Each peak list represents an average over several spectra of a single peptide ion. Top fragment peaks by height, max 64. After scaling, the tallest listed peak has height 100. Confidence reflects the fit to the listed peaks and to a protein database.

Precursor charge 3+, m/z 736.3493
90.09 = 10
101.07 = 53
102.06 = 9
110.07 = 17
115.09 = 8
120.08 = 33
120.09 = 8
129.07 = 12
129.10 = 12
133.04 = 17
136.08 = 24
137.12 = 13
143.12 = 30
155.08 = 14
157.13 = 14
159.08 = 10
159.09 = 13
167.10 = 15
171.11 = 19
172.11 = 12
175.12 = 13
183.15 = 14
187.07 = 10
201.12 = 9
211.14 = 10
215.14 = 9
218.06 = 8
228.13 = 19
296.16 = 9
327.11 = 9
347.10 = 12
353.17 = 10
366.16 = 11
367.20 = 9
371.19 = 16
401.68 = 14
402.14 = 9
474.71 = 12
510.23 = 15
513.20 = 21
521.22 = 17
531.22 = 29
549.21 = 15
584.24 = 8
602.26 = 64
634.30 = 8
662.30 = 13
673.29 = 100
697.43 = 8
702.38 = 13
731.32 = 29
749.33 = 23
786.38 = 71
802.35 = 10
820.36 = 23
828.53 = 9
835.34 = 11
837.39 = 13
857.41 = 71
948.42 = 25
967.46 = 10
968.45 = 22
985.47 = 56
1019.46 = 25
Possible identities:
  LPSC[+57.0215]GFS[+57.0215]AQAVQALAAC[+57.0215]GER[+57.0215] (60%)
  KVQTGDGINNDVDTKTDGTTQ (10%)
More than one peptide fits the precursor and some of the fragments.
Peak annotations (best match):
- 101.07: imm(Q)
- 102.06: imm(E)
- 120.08: imm(F)
- 133.04: imm(C(cam))
- 183.15: a2
- 211.14: b2
- 634.30: a6
- 662.30: b6

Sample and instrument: Sample species: Escherichia coli. The data were collected using HCD fragmentation.